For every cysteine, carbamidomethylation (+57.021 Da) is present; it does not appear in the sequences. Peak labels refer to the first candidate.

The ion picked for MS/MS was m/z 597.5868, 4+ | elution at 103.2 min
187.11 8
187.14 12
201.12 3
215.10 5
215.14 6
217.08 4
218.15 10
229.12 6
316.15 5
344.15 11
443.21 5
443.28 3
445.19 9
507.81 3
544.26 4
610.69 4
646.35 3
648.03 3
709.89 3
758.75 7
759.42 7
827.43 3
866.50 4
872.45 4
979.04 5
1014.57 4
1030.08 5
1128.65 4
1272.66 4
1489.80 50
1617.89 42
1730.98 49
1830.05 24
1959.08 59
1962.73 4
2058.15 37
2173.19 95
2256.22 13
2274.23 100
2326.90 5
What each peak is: 187.11 (int. DV-CO), 187.14 (a2), 201.12 (y2-NH3), 215.10 (int. DV), 215.14 (b2), 217.08 (int. TD), 218.15 (y2), 229.12 (int. VE), 316.15 (int. TDV), 344.15 (int. DVE), 443.21 (int. DVEV), 443.28 (y8++), 445.19 (int. TDVE), 507.81 (y9++), 610.69 (y16+++), 709.89 (y12++), 758.75 (y20+++), 1489.80 (y13), 1617.89 (y14), 1730.98 (y15), 1830.05 (y16), 1959.08 (y17), 2058.15 (y18), 2173.19 (y19), 2256.22 (y20-H2O), 2274.23 (y20)
Proposed peptide: ITDVEVLKAQFEEERVALVAK, 99%
Mass error: +3.1 ppm | Matched intensity: 91% | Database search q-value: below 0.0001 | Observed mass: 2386.318 Da | Order not shown by the fragments: Q10-E12, E14-V19, A20-K21

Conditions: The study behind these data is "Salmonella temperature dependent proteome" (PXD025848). organism=Salmonella enterica subsp. enterica serovar Typhimurium str. 14028S. Recorded for this sample: strain: 14028s (NCTC 12023); genotype: wild type; material: whole cell lysate; treatment: growth temperature 20 °C; medium: LB medium. Enzyme: trypsin. Instrument: Q Exactive.